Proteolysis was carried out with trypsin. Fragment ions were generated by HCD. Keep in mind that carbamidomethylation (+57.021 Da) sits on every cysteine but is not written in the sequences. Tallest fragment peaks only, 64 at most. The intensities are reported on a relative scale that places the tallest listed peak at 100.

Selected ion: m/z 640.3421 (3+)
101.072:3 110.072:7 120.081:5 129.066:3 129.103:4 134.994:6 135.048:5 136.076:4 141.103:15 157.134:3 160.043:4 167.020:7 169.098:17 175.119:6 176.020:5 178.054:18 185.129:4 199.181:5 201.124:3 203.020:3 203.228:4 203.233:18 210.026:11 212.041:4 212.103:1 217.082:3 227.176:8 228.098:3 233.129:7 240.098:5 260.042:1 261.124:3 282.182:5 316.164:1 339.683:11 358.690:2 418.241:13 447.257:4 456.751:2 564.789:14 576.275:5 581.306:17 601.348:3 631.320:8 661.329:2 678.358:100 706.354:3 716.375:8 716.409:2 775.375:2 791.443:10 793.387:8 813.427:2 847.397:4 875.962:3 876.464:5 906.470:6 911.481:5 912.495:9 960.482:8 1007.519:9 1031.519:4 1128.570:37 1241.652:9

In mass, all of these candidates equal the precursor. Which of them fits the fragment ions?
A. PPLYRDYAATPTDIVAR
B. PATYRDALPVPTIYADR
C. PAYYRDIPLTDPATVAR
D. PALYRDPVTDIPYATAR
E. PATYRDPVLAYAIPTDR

PALYRDPVTDIPYATAR, labeled D. Matching the b and y ions to the spectrum gives 2 for A, 5 for B, 4 for C, 21 for D and 6 for E.

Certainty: high
Peaks accounted for:
- 136.076: immonium Y
- 141.103: a2
- 157.134: int AL-CO
- 169.098: b2
- 175.119: y1
- 185.129: int AL
- 201.124: int VT
- 217.082: int TD
- 233.129: int PY-CO
- 261.124: int PY
- 282.182: b3
- 339.683: y6^2+
- 358.690: b6^2+
- 418.241: y4
- 456.751: b8^2+
- 564.789: b10^2+
- 581.306: y5
- 601.348: b5
- 661.329: y6-NH3
- 678.358: y6
- 716.375: b6
- 791.443: y7
- 813.427: b7
- 875.962: y15^2+
- 876.464: y15^2+ iso1
- 906.470: y8
- 911.481: y16^2+
- 912.495: b8
- 1007.519: y9
- 1128.570: b10
- 1241.652: b11